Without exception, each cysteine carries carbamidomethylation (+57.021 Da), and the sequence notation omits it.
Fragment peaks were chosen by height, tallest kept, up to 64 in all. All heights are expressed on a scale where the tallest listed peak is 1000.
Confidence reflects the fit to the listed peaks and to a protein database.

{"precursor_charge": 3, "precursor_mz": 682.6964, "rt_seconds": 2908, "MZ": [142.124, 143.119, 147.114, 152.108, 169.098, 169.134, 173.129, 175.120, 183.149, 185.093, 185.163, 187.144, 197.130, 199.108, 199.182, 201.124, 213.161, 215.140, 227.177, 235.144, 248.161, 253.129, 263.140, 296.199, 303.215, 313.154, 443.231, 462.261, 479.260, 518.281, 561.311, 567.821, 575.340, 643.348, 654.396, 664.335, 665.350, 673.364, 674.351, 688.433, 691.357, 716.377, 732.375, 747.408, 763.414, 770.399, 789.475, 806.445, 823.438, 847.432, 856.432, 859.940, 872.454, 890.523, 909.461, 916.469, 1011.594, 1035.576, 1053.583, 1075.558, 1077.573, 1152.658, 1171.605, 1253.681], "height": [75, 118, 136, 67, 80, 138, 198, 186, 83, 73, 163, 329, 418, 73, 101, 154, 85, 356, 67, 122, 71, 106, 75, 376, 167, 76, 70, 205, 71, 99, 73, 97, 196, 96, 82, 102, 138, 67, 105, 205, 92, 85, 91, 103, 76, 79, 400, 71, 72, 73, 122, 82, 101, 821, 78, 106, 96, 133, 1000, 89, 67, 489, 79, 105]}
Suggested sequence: [Formyl]-GVAGAHGLLCLLSDHVDKR
Assignment confidence: 0.35
Alternatives: none
Neutral mass: 2045.067 Da
Labelled peaks:
y1: 175.120
y2: 303.215
y7: 856.432
b8: 691.357
y13^2: 763.414
b4: 313.154
b2: 185.093
y14-NH3^2: 823.438

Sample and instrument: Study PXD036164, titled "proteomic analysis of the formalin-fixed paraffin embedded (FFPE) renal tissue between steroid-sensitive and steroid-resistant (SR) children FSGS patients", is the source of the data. The material is from Homo sapiens. Experimental condition: material: kidney biopsy, formalin-fixed paraffin-embedded; clinical group: focal segmental glomerulosclerosis (children). The peptides come from proteins digested with trypsin. Instrument: Q Exactive HF; fragmentation: HCD.